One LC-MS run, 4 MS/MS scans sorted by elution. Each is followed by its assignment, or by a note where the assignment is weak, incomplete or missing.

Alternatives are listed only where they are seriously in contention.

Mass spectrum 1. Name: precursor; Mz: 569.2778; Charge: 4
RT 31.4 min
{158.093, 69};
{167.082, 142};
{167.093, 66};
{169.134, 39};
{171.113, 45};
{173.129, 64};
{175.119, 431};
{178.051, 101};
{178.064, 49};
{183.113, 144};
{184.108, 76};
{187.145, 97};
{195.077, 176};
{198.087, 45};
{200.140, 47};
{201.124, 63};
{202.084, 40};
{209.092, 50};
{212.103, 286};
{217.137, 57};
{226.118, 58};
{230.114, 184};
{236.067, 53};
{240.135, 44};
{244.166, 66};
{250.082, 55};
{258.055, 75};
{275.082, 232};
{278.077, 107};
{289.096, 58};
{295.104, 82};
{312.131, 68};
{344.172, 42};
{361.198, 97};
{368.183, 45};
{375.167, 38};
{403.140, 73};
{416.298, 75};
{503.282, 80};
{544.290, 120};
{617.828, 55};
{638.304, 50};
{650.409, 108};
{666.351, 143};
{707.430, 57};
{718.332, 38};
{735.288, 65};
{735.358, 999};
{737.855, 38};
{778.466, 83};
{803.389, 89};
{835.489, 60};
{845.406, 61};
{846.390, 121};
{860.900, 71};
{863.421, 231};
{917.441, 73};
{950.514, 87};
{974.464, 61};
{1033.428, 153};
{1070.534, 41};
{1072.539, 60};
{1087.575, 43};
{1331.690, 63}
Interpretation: TQPNLDNC[+57.0215]PFHDQPH[+57.0215]LKR 0.55 or TQPNLDNC[+57.0215]PFHD[+57.0215]QPHLKR 0.10
Peak assignments (first sequence): 175.119 -> y(1) | 416.298 -> y(3) | 707.430 -> y(5) | 835.489 -> y(6) | 950.514 -> y(7) | 1087.575 -> y(8) | 544.290 -> y(8)(2+) | 617.828 -> y(9)(2+) | 1331.690 -> y(10) | 666.351 -> y(10)(2+) | 803.389 -> y(12)(2+) | 860.900 -> y(13)(2+) | 917.441 -> y(14)(2+) | 974.464 -> y(15)(2+) | 230.114 -> b(2) | 158.093 -> y(1)-NH3 | 200.140 -> y(3)-NH3(2+) | 737.855 -> y(11)-NH3(2+) | 212.103 -> b(2)-H2O

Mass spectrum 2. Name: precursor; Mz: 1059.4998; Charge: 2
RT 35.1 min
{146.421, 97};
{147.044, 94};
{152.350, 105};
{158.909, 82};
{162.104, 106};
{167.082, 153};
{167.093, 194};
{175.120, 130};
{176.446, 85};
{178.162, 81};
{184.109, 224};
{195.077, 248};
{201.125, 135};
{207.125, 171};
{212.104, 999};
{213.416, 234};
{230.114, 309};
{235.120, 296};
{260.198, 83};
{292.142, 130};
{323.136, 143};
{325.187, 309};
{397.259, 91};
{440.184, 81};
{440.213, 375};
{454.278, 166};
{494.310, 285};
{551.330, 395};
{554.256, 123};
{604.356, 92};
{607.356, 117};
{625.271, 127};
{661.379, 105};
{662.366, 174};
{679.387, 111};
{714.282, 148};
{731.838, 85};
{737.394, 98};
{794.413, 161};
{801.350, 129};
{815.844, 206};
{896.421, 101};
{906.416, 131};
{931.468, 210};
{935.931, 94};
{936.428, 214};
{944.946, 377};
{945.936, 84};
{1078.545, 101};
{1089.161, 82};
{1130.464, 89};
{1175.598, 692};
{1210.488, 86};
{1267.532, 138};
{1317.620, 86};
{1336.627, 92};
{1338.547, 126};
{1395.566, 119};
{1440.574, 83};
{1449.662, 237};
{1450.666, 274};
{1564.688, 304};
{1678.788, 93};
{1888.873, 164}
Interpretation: TQPNLDNC[+57.0215]PFHDQPH[+57.0215]LK 0.75
Peak assignments: 260.198 -> y(2) | 454.278 -> y(3) | 551.330 -> y(4) | 679.387 -> y(5) | 794.413 -> y(6) | 931.468 -> y(7) | 1078.545 -> y(8) | 1175.598 -> y(9) | 1449.662 -> y(11) | 1564.688 -> y(12) | 896.421 -> y(14)(2+) | 1888.873 -> y(15) | 944.946 -> y(15)(2+) | 230.114 -> b(2) | 662.366 -> y(5)-NH3 | 1317.620 -> y(10)-H2O | 935.931 -> y(15)-H2O(2+) | 936.428 -> y(15)-NH3(2+) | 212.104 -> b(2)-H2O | 292.142 -> internal-PH[+57.0215] | 325.187 -> internal-PNL | 440.213 -> internal-PNLD | 554.256 -> internal-PNLDN | 625.271 -> internal-PFHDQ | 1450.666 -> y(11) M+1

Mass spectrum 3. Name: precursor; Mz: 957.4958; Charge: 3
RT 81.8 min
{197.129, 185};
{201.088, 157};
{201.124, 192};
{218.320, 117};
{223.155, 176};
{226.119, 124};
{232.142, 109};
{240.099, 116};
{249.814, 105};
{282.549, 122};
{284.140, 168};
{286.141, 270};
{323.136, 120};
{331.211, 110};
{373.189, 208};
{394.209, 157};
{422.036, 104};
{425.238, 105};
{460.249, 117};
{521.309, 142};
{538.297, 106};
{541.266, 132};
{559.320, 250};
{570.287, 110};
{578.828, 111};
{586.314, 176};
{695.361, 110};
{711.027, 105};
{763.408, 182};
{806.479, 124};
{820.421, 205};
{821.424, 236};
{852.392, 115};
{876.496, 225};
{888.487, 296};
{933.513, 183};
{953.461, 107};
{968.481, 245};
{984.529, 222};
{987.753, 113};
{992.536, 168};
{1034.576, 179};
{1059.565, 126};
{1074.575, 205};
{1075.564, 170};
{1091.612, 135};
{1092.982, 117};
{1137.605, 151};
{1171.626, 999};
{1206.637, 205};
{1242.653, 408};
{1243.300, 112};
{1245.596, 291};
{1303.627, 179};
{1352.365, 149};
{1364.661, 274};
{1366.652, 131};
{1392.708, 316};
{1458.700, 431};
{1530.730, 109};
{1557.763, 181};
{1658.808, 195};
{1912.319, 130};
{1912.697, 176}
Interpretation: [+43.0058]-LQDGLLHITTC[+57.0215]SFVAPWNSLSLAQR 0.35
Peak assignments: 888.487 -> y(8) | 1074.575 -> y(9) | 1171.626 -> y(10) | 586.314 -> y(10)(2+) | 1242.653 -> y(11) | 570.287 -> b(5) | 820.421 -> b(7) | 933.513 -> b(8) | 1034.576 -> b(9) | 1364.661 -> b(12)-H2O | 286.141 -> internal-DGL

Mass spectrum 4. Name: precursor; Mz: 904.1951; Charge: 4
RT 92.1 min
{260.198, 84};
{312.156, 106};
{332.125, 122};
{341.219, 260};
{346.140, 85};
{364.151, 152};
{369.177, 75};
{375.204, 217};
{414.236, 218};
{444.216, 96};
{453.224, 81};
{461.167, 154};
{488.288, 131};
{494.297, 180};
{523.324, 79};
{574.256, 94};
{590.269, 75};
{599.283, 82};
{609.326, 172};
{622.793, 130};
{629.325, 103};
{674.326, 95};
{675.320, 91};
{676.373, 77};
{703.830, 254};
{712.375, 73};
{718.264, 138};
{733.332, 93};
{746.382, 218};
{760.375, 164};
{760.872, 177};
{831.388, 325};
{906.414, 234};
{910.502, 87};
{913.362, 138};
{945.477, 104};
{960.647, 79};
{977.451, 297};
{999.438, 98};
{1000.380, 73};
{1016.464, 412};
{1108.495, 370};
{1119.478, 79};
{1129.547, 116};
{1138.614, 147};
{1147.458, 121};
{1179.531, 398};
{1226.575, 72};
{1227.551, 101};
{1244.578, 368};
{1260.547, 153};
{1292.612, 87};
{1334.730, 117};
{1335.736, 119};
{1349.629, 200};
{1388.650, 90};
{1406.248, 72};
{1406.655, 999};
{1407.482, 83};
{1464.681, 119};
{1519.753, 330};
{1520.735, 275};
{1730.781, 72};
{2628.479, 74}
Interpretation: [+57.0215]-KLDTNSDGQLDFSEFLNLIGGLAMAC[+57.0215]HDSFLK 0.30 or KLD[+57.0215]TNSDGQLDFSEFLNLIGGLAMAC[+57.0215]HDSFLK 0.20 or K[+57.0215]LDTNSDGQLDFSEFLNLIGGLAMAC[+57.0215]HDSFLK 0.20
Peak assignments (first sequence): 260.198 -> y(2) | 494.297 -> y(4) | 609.326 -> y(5) | 746.382 -> y(6) | 906.414 -> y(7) | 977.451 -> y(8) | 1108.495 -> y(9) | 1179.531 -> y(10) | 590.269 -> y(10)(2+) | 1292.612 -> y(11) | 1349.629 -> y(12) | 675.320 -> y(12)(2+) | 1406.655 -> y(13) | 703.830 -> y(13)(2+) | 1519.753 -> y(14) | 760.375 -> y(14)(2+) | 414.236 -> b(3) | 629.325 -> b(5) | 831.388 -> b(7) | 1016.464 -> b(9) | 1129.547 -> b(10) | 1244.578 -> b(11) | 622.793 -> b(11)(2+) | 1388.650 -> y(13)-H2O | 999.438 -> b(9)-NH3 | 1226.575 -> b(11)-H2O | 1227.551 -> b(11)-NH3 | 341.219 -> internal-LNL | 346.140 -> internal-FSE-H2O | 364.151 -> internal-FSE | 375.204 -> internal-FLN | 488.288 -> internal-FLNL | 760.872 -> y(14)(2+) M+1

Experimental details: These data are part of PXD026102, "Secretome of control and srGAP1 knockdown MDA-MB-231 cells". Sample from Homo sapiens. The study asks how knockdown of the Rho GTPase-activating protein srGAP1 changes the proteins secreted by MDA-MB-231 breast cancer cells, in relation to metastasis. Conditioned media from control and srGAP1 shRNA knockdown cells were compared by label-free proteomics, with three biological replicates each measured in technical duplicate. Conditioned medium collected after 48 h, concentrated and buffer-exchanged, then TCA/acetone precipitated, reduced, alkylated and trypsin digested, with C18 desalting; nanoLC C18 120-min gradient, Q Exactive HF, data-dependent top-20 HCD. Sample details: strain: MDA-MB-231; material: conditioned medium (secretome); health: breast cancer; time: 48 h conditioning. The enzyme used for digestion was trypsin. Instrument = Q Exactive HF.